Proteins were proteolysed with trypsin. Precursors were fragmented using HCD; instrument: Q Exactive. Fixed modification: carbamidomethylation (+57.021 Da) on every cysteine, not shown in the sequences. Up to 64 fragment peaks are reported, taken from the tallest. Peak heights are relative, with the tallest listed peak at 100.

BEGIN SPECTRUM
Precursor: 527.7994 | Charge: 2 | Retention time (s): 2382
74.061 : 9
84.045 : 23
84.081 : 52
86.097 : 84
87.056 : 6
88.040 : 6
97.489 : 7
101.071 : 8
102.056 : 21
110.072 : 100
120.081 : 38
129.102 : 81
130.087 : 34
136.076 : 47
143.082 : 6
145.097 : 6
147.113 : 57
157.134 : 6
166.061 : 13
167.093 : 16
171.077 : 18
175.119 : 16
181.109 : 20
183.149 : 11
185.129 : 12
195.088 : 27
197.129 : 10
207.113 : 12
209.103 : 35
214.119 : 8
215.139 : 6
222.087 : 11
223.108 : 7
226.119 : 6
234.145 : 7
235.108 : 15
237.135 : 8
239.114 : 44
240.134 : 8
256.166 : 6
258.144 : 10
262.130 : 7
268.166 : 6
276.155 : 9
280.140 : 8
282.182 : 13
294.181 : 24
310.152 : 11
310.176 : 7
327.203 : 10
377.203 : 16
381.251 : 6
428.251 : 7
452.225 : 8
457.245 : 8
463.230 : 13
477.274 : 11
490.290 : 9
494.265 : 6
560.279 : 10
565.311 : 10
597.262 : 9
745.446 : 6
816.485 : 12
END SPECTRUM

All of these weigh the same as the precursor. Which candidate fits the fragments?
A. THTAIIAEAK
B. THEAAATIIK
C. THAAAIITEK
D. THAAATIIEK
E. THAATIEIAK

The answer is C, THAAAIITEK. b and y ions matched to peaks: 4 for A, 4 for B, 11 for C, 8 for D and 6 for E.

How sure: near certain, 99%
Ion assignments:
110.072 → immonium H
86.097 → immonium L/I
129.102 → y1-H2O
147.113 → y1
84.081 → immonium K-NH3
239.114 → b2
130.087 → y1-NH3
84.045 → immonium E-H2O
102.056 → immonium E
377.203 → y3
816.485 → y8
310.152 → b3
477.274 → y9²⁺
565.311 → b6
258.144 → y2-H2O
327.203 → AAAI internal
490.290 → y4
74.061 → a1
276.155 → y2
280.140 → HAA internal
452.225 → b5
214.119 → AAA internal
745.446 → y7
256.166 → AAI internal